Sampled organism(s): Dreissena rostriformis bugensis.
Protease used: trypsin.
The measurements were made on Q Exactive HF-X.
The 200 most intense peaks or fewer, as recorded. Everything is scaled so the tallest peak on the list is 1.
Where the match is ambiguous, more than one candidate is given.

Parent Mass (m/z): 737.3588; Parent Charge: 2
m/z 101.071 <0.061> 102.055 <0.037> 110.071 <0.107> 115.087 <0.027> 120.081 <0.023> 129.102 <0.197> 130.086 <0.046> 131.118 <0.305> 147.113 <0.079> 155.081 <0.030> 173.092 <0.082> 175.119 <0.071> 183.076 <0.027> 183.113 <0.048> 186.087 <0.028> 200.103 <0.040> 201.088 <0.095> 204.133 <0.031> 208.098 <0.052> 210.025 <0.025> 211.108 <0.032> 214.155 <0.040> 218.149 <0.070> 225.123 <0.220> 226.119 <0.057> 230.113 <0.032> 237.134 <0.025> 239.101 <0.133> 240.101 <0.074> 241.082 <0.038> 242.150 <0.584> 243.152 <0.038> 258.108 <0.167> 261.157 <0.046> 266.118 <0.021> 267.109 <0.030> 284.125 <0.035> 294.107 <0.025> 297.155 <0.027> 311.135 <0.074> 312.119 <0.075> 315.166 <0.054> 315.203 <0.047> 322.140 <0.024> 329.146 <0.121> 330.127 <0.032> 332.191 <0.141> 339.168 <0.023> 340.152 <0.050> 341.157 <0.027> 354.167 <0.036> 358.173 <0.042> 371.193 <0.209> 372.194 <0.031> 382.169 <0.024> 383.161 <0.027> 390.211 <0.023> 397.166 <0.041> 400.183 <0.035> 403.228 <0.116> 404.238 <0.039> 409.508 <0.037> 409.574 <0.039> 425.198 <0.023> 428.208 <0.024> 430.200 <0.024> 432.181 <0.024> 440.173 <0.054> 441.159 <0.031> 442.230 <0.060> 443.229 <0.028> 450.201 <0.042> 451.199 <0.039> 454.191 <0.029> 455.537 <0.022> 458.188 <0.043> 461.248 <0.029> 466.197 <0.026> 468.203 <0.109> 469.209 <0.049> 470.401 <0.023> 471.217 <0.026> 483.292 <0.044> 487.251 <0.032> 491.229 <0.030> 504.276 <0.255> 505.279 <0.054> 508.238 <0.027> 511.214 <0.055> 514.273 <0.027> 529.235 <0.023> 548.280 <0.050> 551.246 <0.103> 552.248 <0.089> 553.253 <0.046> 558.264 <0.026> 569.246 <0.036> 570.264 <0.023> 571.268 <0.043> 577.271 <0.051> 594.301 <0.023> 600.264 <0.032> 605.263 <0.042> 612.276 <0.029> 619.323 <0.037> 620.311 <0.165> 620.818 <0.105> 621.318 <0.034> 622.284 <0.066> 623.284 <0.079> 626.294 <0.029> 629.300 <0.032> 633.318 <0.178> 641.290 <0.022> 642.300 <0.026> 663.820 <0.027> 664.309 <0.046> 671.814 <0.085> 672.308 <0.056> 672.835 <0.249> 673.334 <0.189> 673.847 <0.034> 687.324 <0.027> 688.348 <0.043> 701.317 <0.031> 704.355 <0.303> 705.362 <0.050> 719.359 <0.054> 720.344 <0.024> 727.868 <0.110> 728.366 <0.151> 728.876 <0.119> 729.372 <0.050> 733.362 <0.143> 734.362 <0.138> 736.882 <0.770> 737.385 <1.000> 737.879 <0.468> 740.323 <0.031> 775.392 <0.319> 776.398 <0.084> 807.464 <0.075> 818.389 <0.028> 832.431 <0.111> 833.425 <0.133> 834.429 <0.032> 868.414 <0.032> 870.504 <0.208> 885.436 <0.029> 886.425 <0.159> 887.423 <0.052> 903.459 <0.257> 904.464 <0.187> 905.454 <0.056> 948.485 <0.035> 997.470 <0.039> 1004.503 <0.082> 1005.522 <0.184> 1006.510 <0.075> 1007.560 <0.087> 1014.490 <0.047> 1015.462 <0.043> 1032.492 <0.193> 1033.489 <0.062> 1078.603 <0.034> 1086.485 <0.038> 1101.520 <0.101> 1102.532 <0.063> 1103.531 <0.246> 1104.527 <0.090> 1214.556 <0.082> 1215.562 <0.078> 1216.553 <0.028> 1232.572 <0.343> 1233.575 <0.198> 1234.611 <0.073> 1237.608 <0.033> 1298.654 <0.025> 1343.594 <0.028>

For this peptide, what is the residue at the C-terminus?
Lysine [K].

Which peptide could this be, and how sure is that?
LQEAEQAAETANAK (0.99)

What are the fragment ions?
101.071: imm Q
102.055: imm E
129.102: y1-18
130.086: y1-17
147.113: y1
155.081: TA-18 internal
173.092: TA internal
183.076: EA-18 internal
186.087: AN internal
200.103: QA internal
201.088: EA internal
214.155: a2
218.149: y2
225.123: b2-17
230.113: QE-28 internal
242.150: b2
243.152: b2 iso1
258.108: QE internal
311.135: QEA-18 internal
312.119: EAE-18 internal
315.166: y3-17
329.146: QEA internal
330.127: EAE internal
332.191: y3
354.167: b3-17
358.173: TANA internal
371.193: b3
372.194: b3 iso1
400.183: AEQA internal
403.228: y4
425.198: b4-17
442.230: b4
458.188: QEAE internal
487.251: y5-17
504.276: y5
505.279: y5 iso1
508.238: y10-17^2
571.268: b5
633.318: y6
671.814: y13-18^2
687.324: y7-17
704.355: y7
705.362: y7 iso1
775.392: y8
776.398: y8 iso1
885.436: y9-18
886.425: y9-17
887.423: y9-17 iso1
903.459: y9
904.464: y9 iso1
1014.490: y10-18
1015.462: y10-17
1032.492: y10
1033.489: y10 iso1
1103.531: y11
1104.527: y11 iso1
1214.556: y12-18
1215.562: y12-18 iso1
1232.572: y12
1233.575: y12 iso1
1343.594: y13-17
Likely co-fragmented peptide: VC[+57.0215]HAHPTIAEALR (2+), giving y1 175.119, b3 397.166, b4 468.203, b5 605.263, y8 870.504, y9 1007.560, y10 1078.603